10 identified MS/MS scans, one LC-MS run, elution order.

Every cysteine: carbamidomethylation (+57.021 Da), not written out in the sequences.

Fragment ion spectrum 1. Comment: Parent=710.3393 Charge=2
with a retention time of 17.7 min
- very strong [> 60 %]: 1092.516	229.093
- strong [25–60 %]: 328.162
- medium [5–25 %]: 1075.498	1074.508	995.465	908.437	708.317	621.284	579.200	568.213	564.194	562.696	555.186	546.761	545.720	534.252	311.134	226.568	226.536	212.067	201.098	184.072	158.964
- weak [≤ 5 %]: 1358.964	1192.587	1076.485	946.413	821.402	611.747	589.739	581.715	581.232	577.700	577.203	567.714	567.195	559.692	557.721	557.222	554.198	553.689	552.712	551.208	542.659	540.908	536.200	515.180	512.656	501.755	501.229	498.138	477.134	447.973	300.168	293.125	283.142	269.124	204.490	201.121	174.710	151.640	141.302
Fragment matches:
  201.098 a2
  212.067 b2-NH3
  229.093 b2
  300.168 a3
  311.134 b3-NH3
  328.162 b3
  534.252 y5
  546.761 y11(2+)
  621.284 y6
  708.317 y7
  821.402 y8
  908.437 y9
  995.465 y10
  1074.508 y11-H2O
  1075.498 y11-NH3
  1092.516 y11
Suggested sequence: NNVPSSISSGSNEK
ID confidence: 0.99
Also possible: none close

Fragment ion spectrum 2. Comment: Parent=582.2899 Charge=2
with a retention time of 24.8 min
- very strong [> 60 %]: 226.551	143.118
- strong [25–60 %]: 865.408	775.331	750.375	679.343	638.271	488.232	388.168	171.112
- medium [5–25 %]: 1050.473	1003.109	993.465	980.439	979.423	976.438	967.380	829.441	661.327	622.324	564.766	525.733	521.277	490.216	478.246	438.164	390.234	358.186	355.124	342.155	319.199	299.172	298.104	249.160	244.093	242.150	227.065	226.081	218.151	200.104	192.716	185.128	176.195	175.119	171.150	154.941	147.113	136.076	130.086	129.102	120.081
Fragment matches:
  129.102 y1-H2O
  130.086 y1-NH3
  143.118 a2
  147.113 y1
  171.112 b2
  218.151 y2
  242.150 int(LQ)
  244.093 int(QD)
  299.172 b3
  319.199 y3
  390.234 y4
  488.232 y10-H2O(2+)
  521.277 y5
  622.324 y6
  661.327 y7-H2O
  679.343 y7
  750.375 y8
  865.408 y9
  976.438 y10-NH3
  993.465 y10
Suggested sequence: GLQDAGTMATAK
ID confidence: 0.99
Also possible: none close

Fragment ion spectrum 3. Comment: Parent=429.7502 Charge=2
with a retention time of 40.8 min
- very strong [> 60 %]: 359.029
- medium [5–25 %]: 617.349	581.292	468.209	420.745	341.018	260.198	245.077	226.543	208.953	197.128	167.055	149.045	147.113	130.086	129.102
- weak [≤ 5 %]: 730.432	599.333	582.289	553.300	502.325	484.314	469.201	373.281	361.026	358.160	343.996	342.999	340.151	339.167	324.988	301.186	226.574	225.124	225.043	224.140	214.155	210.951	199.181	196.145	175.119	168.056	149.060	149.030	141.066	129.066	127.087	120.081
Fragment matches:
  129.102 y1-H2O
  130.086 y1-NH3
  147.113 y1
  214.155 a2
  224.140 b2-H2O
  225.124 b2-NH3
  260.198 y2
  339.167 b3-H2O
  340.151 b3-NH3
  358.160 int(LDE)
  373.281 y3
  420.745 precursor-H2O(2+)
  468.209 b4-H2O
  469.201 b4-NH3
  484.314 y4-H2O
  502.325 y4
  581.292 b5-H2O
  599.333 y5-H2O
  617.349 y5
  730.432 y6
Suggested sequence: QLDEILK
ID confidence: 0.99
Also possible: none close

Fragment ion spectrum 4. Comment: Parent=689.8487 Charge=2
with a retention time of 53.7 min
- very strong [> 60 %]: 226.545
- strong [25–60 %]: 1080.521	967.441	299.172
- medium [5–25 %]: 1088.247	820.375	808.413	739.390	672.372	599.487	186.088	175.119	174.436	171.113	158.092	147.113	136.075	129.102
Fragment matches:
  158.092 a2
  175.119 y1
  186.088 b2
  299.172 b3
  820.375 y8
  967.441 y9
  1080.521 y10
Suggested sequence: NAIIFGGVNTCGR
ID confidence: 0.90
Also possible: none close

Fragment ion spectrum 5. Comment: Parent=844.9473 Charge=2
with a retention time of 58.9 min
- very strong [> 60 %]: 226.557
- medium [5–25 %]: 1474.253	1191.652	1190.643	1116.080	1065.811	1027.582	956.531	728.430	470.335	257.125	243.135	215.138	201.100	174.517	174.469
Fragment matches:
  215.138 a2
  243.135 b2
  470.335 y4
  728.430 y8
  956.531 y10
  1027.582 y11
  1190.643 y12
  1191.652 y12 13C
Suggested sequence: IEQQYADIGGGSPILK
ID confidence: 0.90
Also possible: none close

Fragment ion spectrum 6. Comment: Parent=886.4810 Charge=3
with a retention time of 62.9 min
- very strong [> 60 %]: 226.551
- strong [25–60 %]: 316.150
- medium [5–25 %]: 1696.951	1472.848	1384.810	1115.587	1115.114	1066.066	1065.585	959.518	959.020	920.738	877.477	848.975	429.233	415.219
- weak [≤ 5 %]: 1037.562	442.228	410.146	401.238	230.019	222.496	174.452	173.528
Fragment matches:
  316.150 b3
  429.233 b4
  848.975 y18(2+)
  877.477 y19(2+)
  959.020 y20(2+)
  959.518 y20(2+) 13C
  1065.585 y23(2+)
  1115.114 y24(2+)
  1115.587 b12
  1384.810 y14
  1696.951 y18
Suggested sequence: LSDLVGGVYGPGASSASTGLQAGRPVIK
ID confidence: 0.90
Also possible: none close

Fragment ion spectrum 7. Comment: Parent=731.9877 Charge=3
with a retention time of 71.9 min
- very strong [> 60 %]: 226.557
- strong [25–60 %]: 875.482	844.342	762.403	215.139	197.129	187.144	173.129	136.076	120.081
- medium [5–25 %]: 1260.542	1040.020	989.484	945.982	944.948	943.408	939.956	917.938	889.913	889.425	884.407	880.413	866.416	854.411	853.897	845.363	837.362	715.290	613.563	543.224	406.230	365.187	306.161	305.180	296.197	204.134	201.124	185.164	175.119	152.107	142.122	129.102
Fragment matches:
  120.081 imm F
  136.076 imm Y
  175.119 y1
  306.161 y2
  543.224 b4
  715.290 y5
  844.342 y6
  884.407 b8
  943.408 y7
Suggested sequence: NYQHGGLNYGFVEYMDMR
ID confidence: 0.90
Also possible: none close

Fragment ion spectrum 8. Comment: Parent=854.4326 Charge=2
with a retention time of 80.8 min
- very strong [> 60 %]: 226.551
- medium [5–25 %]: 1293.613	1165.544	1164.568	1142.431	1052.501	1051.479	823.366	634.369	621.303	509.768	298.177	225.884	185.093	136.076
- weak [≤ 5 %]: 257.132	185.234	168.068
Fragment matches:
  185.093 b2-H2O
  298.177 b3-H2O
  621.303 y6
  823.366 y8
  1051.479 y10
  1164.568 y11
  1293.613 y12
Suggested sequence: TTLVEIDLSDNAFGGR
ID confidence: 0.90
Also possible: none close

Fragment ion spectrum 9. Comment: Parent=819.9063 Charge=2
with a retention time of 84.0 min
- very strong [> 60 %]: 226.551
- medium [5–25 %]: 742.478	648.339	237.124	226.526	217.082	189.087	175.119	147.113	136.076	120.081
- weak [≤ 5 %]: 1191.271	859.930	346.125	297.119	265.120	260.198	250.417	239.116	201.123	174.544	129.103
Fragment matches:
  129.103 y1-H2O
  136.076 imm Y
  147.113 y1
  189.087 a2
  217.082 b2
  260.198 y2
  346.125 b3
  742.478 y7
Suggested sequence: SEEYDCLANLAILK
ID confidence: 0.90
Also possible: none close

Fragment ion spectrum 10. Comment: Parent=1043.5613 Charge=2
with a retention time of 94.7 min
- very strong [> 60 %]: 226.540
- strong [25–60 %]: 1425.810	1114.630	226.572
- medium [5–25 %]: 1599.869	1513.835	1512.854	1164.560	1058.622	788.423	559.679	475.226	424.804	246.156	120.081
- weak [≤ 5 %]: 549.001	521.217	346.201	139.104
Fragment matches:
  246.156 y2
  475.226 y4
  788.423 y7
  1114.630 y11
  1425.810 y14
  1512.854 y15
  1599.869 y16
Suggested sequence: IGGTSASSPTIGGIVSLINDAR
ID confidence: 0.90
Also possible: none close

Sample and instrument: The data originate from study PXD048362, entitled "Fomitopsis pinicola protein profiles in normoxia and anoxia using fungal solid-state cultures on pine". The sample analysed here came from Fomitopsis pinicola. The digest was prepared with trypsin. Instrument of acquisition: Orbitrap Exploris 480.